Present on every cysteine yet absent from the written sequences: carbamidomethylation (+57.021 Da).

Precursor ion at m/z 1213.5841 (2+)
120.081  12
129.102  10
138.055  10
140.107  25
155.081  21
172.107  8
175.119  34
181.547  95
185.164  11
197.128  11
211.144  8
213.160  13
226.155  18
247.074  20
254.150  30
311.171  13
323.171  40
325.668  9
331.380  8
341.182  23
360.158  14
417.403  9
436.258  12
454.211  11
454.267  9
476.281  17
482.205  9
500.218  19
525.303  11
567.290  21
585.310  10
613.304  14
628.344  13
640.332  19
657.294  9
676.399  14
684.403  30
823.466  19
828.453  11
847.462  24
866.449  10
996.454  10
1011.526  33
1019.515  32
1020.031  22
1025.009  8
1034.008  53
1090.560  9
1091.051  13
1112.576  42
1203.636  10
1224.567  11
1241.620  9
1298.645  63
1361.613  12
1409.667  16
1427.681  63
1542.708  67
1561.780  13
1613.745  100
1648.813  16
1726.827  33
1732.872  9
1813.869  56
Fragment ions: {"175.12": "y1 +R", "476.28": "y4 +STI", "676.40": "y6 +SL", "823.47": "y7 +F", "1011.53": "y9 +GM", "1112.58": "y10 +T", "1241.62": "y11 +E", "1298.65": "y12 +G", "1427.68": "y13 +E", "1542.71": "y14 +D", "1613.75": "y15 +A", "1726.83": "y16 +I", "1813.87": "y17 +S", "1034.01": "y20(2+) +PGV", "247.07": "b2 +MD", "360.16": "b3 +L", "613.30": "b6 +PGV", "1409.67": "y13-H2O", "1025.01": "y20-H2O(2+)", "866.45": "b9-H2O", "585.31": "a6", "155.08": "int(PG)", "211.14": "int(LP)", "254.15": "int(PGV)", "341.18": "int(PGVS)", "454.27": "int(PGVSI)", "525.30": "int(PGVSIA)", "120.08": "Imm-F"}
Rank 1: MDLPGVSIADEGETGMFSLSTIR
Est. probability: 0.99
Other possibilities: none in contention
Calculated mass: 2425.1505 Da; Precursor error: +1.3 ppm; Intensity explained: 57%; Backbone bonds with an ion: 15 of 22; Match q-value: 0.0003; Species: Homo sapiens; Precursor neutral mass: 2425.154 Da; Order taken from the database: M1-D2, P4-V6, G15-M16, S18-L19, S20-I22

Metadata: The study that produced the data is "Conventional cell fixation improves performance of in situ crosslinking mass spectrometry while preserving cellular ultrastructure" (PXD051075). Species listed for the study: Escherichia coli and Homo sapiens. The sample: strain: A549; material: cells; treatment: no fixation; dose: 1 mM labeling reagent; time: 30 min labeling; medium: Ham's F-12K with 10% FBS. For digestion, trypsin was used. Mass spectrometer: Orbitrap Eclipse. Fragmentation method: HCD.